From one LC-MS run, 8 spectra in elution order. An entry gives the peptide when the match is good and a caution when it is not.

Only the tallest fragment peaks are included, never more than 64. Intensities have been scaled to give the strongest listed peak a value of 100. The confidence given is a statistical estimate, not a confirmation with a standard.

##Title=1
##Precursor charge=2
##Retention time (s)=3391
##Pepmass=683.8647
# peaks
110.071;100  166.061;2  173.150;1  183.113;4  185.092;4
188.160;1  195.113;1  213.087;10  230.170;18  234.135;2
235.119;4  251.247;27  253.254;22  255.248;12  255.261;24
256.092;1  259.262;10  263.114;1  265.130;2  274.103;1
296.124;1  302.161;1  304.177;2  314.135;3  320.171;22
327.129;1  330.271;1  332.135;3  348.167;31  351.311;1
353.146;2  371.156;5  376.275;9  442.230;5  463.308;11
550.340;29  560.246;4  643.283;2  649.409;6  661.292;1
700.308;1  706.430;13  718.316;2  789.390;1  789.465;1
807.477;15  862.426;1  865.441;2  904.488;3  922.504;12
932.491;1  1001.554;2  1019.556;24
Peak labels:
mz,ion
550.340,y3+
230.170,whole tag
807.477,y5+
706.430,y4+
463.308,y2+
376.275,y1+
661.292,b6+
327.129,b3-NH3+
789.465,y5-H2O+
Peptide: QQSDTTRSSK(tmt) [0.90]
Mods: a TMT 6/10/11-plex tag on K10 | Monoisotopic mass: 1365.7051 Da

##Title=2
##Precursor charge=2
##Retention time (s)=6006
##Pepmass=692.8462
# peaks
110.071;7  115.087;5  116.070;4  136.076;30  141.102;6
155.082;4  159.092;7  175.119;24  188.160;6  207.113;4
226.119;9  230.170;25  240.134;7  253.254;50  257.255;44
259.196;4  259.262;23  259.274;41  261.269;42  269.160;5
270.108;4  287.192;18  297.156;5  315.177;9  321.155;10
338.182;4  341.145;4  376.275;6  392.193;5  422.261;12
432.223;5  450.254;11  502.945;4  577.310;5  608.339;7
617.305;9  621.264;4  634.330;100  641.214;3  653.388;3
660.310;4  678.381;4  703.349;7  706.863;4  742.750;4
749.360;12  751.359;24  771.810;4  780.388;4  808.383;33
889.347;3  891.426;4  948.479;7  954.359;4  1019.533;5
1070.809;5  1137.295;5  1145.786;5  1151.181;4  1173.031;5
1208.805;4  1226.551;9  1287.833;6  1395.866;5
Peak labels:
mz,ion
634.330,y6+
808.383,b5+
136.076,imm(Y)
230.170,whole tag
175.119,y1+
751.359,b4+
287.192,b1+
749.360,y7+
422.261,a2+
450.254,b2+
321.155,y2-NH3+
226.119,GPA internal
617.305,y6-NH3+
159.092,imm(W)
608.339,a3+
240.134,PAA internal
297.156,GPAA internal
577.310,y5+
392.193,y3-NH3+
155.082,GP internal
259.196,a1+
341.145,N(deam)GPA internal
780.388,a5+
338.182,y2+
270.108,N(deam)GP internal
Peptide: (tmt)-GYWN(deam)GPAAYR [0.99]
Mods: a TMT 6/10/11-plex tag on the N-terminus and deamidation on N4 | Monoisotopic mass: 1383.6774 Da

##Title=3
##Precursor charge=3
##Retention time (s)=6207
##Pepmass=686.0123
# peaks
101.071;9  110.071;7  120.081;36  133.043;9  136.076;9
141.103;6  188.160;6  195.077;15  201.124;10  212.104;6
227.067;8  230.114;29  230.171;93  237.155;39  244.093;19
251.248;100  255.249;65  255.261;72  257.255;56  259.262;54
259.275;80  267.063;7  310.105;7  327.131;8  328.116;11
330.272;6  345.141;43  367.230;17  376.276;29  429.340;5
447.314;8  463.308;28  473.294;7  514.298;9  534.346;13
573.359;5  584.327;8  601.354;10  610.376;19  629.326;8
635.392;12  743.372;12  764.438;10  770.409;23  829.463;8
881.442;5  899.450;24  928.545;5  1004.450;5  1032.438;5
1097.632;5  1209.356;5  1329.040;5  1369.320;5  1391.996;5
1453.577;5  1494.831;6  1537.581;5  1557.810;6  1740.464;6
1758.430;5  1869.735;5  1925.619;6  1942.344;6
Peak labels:
mz,ion
230.171,whole tag
120.081,imm(F)
376.276,y1+
367.230,b1+
534.346,y3+
635.392,y4+
743.372,b4+
764.438,y5+
514.298,b2+
133.043,imm(C(cam))
629.326,b3+
447.314,y2+
110.071,imm(H)
1004.450,a6+
1032.438,b6+
Peptide: (tmt)-HFN(deam)NC(cam)EFLETSAK(tmt) [0.85]; other [0.15]
Mods: a TMT 6/10/11-plex tag on the N-terminus, deamidation on N3, carbamidomethylation on C5 and a TMT 6/10/11-plex tag on K13 | Monoisotopic mass: 2055.0137 Da

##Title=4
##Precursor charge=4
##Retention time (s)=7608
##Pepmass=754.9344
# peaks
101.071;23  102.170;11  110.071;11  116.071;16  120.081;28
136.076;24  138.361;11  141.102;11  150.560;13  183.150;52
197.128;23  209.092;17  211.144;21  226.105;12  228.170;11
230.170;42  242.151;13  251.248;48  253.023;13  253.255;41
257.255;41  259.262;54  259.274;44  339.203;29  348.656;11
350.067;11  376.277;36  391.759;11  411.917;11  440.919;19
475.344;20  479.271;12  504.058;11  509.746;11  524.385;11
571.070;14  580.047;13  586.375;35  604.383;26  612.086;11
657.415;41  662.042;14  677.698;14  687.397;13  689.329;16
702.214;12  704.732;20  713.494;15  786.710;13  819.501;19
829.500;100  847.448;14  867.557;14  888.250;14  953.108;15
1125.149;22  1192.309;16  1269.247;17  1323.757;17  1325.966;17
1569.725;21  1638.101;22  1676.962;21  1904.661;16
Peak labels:
mz,ion
829.500,y5+
230.170,whole tag
657.415,b4+
376.277,y1+
586.375,b3+
339.203,PLQ internal
604.383,y3+
101.071,imm(Q)
1676.962,y13-NH3+
475.344,y2+
1323.757,b11+
867.557,b6+
Peptide: IK(tmt)DAPLQDGGVGVEPIQLQPQEVK(tmt) [0.90]
Mods: a TMT 6/10/11-plex tag on K2 and a TMT 6/10/11-plex tag on K24 | Monoisotopic mass: 3015.7010 Da

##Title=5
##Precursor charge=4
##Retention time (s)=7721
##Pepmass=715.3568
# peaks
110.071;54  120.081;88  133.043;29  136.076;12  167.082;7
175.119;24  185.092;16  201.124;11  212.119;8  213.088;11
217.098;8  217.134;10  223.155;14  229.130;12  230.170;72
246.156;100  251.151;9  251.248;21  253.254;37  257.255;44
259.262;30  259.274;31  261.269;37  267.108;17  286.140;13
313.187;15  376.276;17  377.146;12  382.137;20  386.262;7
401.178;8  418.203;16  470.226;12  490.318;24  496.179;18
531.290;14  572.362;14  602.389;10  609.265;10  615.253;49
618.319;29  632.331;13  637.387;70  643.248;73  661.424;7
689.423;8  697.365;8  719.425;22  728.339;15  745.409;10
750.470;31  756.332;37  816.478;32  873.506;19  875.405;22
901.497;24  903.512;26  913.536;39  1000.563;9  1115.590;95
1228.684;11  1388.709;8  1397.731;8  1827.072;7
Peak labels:
mz,ion
246.156,y2+
120.081,imm(F)
643.248,b5+
230.170,whole tag
110.071,imm(H)
615.253,a5+
756.332,b6+
816.478,PFK(tmt)VD internal
133.043,imm(C(cam))
618.319,y6+
901.497,PDSPFK(tmt) internal
175.119,y1+
719.425,FK(tmt)VD internal
875.405,y8+
382.137,DEH internal
496.179,NDEH internal
418.203,y4+
728.339,a6+
572.362,K(tmt)VD internal
531.290,y5+
286.140,IGD internal
229.130,y2-NH3+
470.226,PSIGD internal
377.146,b3+
602.389,PFK(tmt) internal
401.178,y4-NH3+
689.423,SPFK(tmt) internal
697.365,y7-H2O+
Peptide: FNDEHIPDSPFK(tmt)VDIC(cam)PSIGDAR [0.90]
Mods: a TMT 6/10/11-plex tag on K12 and carbamidomethylation on C16 | Monoisotopic mass: 2857.3908 Da

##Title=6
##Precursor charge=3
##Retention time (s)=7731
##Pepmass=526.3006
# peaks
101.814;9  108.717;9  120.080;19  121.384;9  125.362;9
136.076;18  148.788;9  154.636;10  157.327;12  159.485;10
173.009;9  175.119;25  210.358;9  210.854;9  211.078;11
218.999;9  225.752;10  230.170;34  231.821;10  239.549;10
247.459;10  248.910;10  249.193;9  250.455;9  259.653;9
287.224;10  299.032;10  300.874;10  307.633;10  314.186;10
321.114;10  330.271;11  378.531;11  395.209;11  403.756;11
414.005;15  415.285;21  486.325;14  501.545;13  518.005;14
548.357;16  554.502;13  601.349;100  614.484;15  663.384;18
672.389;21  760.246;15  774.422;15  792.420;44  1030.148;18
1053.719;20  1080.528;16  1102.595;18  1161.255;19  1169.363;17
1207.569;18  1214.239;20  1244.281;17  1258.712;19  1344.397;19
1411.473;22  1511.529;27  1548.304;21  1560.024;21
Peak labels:
mz,ion
601.349,b4+
792.420,y6+
230.170,whole tag
175.119,y1+
415.285,b2+
672.389,b5+
120.080,imm(F)
663.384,y5+
548.357,y4+
774.422,y6-H2O+
486.325,b3+
330.271,a1+
Peptide: K(tmt)GADALEDFLIR [0.95]
Mods: a TMT 6/10/11-plex tag on K1 | Monoisotopic mass: 1575.8823 Da

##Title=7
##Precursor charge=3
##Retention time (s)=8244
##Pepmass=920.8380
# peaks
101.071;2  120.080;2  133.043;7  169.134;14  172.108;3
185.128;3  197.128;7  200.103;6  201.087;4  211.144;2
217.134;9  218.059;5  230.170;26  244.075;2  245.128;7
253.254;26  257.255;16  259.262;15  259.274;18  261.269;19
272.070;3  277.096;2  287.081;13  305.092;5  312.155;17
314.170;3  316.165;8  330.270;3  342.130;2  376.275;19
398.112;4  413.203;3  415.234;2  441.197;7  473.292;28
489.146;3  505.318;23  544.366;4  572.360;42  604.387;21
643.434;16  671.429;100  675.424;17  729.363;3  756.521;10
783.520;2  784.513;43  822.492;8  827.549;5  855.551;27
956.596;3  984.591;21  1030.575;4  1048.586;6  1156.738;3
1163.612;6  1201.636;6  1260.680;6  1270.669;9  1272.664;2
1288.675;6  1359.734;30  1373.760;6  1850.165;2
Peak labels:
mz,ion
671.429,b4+
784.513,b5+
572.360,b3+
1359.734,y10+
473.292,b2+
855.551,b6+
230.170,whole tag
505.318,y2+
984.591,b7+
604.387,y3+
376.275,y1+
312.155,PVD internal
675.424,y4+
643.434,a4+
169.134,PV-CO internal
287.081,C(cam)GS-H2O internal
756.521,a5+
1270.669,b10-H2O+
217.134,PF-CO internal
822.492,y5+
316.165,PFA internal
441.197,PVDE internal
197.128,PV internal
133.043,imm(C(cam))
245.128,PF internal
1260.680,a10+
1163.612,y8+
1201.636,b9+
1288.675,b10+
1048.586,y7+
827.549,a6+
218.059,C(cam)G internal
305.092,C(cam)GS internal
544.366,a3+
1030.575,y7-H2O+
201.087,AE internal
330.270,a1+
956.596,a7+
314.170,DVV internal
185.128,IA internal
342.130,DEP internal
211.144,LP internal
120.080,imm(F)
415.234,PFAV internal
Peptide: K(tmt)DVVIAEC(cam)GSLPVDEPFAVEK(tmt) [0.99]
Mods: a TMT 6/10/11-plex tag on K1, carbamidomethylation on C8 and a TMT 6/10/11-plex tag on K21 | Monoisotopic mass: 2759.4821 Da

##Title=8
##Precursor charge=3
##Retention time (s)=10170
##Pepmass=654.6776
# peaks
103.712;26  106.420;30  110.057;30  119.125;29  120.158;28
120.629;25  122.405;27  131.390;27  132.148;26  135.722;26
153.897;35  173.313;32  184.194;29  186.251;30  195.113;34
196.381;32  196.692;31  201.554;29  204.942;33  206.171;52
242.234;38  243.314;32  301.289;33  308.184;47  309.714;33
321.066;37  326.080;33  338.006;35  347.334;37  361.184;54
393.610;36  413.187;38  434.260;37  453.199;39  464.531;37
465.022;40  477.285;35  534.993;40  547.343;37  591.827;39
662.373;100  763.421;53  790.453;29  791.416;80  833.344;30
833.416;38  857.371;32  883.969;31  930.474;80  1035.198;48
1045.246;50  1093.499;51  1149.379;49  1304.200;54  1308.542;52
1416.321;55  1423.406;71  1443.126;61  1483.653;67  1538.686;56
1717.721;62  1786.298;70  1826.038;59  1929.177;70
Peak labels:
mz,ion
662.373,b4+
930.474,y8+
791.416,b5+
361.184,y3+
763.421,a5+
833.416,y7+
434.260,b2+
547.343,b3+
Peptide: (tmt)-FGLDEIQPPIFN(deam)GER [0.25]; other [0.75]

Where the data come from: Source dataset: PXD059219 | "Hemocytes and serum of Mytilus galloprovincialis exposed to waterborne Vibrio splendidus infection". Taxonomy: Mytilus galloprovincialis. Hemolymph pools centrifuged into hemocytes and serum; urea/thiourea/CHAPS lysis, acetone precipitation, TCEP/IAA, trypsin digestion; TMT-10plex labelling (5 control, 5 infected), high-pH reversed-phase fractionation into 8 fractions; nanoLC-MS/MS on LTQ-Orbitrap Elite. Sample details: run type: fraction series; material: hemocytes; tmt mix: 5 control and 5 Vibrio splendidus infected pools; fraction: high pH fraction 4. enzyme=trypsin. Instrument of acquisition: LTQ Orbitrap Elite.